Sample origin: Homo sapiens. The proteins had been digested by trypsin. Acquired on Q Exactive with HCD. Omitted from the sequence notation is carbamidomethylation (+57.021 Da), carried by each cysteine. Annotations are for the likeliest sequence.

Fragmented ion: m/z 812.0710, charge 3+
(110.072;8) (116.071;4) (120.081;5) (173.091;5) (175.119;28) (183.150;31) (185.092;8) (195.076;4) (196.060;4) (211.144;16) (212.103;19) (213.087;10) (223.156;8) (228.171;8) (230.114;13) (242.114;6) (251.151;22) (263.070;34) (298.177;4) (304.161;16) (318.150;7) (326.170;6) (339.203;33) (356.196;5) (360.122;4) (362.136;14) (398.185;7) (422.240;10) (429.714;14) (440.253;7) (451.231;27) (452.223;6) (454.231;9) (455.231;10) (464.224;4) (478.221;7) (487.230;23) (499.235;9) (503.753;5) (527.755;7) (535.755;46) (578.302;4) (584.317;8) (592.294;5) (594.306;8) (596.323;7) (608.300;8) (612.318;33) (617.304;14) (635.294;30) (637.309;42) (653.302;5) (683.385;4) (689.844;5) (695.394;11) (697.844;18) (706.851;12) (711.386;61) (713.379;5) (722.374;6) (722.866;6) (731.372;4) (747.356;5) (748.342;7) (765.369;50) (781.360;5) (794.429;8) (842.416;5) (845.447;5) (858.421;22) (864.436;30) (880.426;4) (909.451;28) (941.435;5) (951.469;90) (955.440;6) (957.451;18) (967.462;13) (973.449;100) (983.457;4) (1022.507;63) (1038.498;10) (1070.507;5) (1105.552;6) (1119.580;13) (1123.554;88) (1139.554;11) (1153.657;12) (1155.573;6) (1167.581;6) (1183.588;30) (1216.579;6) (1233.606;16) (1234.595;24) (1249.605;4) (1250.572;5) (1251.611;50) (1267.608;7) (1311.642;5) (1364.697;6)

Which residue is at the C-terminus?
Arginine, i.e. R.

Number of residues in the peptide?
It contains 20 residues.

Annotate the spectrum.
| m/z | ion |
|---|---|
| 110.072 | imm(H) |
| 120.081 | imm(F) |
| 173.091 | TA internal |
| 175.119 | y1 |
| 183.150 | PL-28 internal |
| 185.092 | DP-28 internal |
| 211.144 | PL internal |
| 212.103 | QT-18 internal |
| 213.087 | DP internal |
| 223.156 | a2 |
| 230.114 | QT internal |
| 251.151 | b2 |
| 263.070 | M(+15.99)D internal |
| 304.161 | y2 |
| 326.170 | DPL internal |
| 339.203 | PLQ internal |
| 356.196 | b6^2+ |
| 360.122 | M(+15.99)DP internal |
| 362.136 | VM(+15.99)D internal |
| 398.185 | b3 |
| 429.714 | b7^2+ |
| 440.253 | PLQT internal |
| 451.231 | y3 |
| 454.231 | DPLQ internal |
| 478.221 | b8-18^2+ |
| 487.230 | b8^2+ |
| 499.235 | b4 |
| 535.755 | b9^2+ |
| 592.294 | b10^2+ |
| 594.306 | b5-18 |
| 612.318 | b5 |
| 617.304 | y10-18^2+ |
| 637.309 | y4 |
| 697.844 | b12-18^2+ |
| 706.851 | b12^2+ |
| 711.386 | b6 |
| 722.374 | y12-18^2+ |
| 722.866 | y12-17^2+ |
| 731.372 | y12^2+ |
| 747.356 | y5-18 |
| 748.342 | y5-17 |
| 765.369 | y5 |
| 794.429 | b7-64 |
| 858.421 | b7 |
| 864.436 | y6 |
| 909.451 | b8-64 |
| 951.469 | y7 |
| 955.440 | b8-18 |
| 973.449 | b8 |
| 1022.507 | y8 |
| 1070.507 | b9 |
| 1105.552 | y9-18 |
| 1119.580 | b10-64 |
| 1123.554 | y9 |
| 1183.588 | b10 |
| 1233.606 | y10-18 |
| 1234.595 | y10-17 |
| 1251.611 | y10 |
| 1311.642 | b11 |
| 1364.697 | y11 |

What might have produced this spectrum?
HLM(+15.99)TLVM(+15.99)DPLQTASVQWFER
Probability: 99%

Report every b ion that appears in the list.
b2, b3, b4, b5, b6, b7, b8, b9, b10, b11 and b12.

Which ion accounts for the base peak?
The peak at m/z 973.449 is the ion b8, which here means the first 8 residues (HLMTLVMD), charge 1+.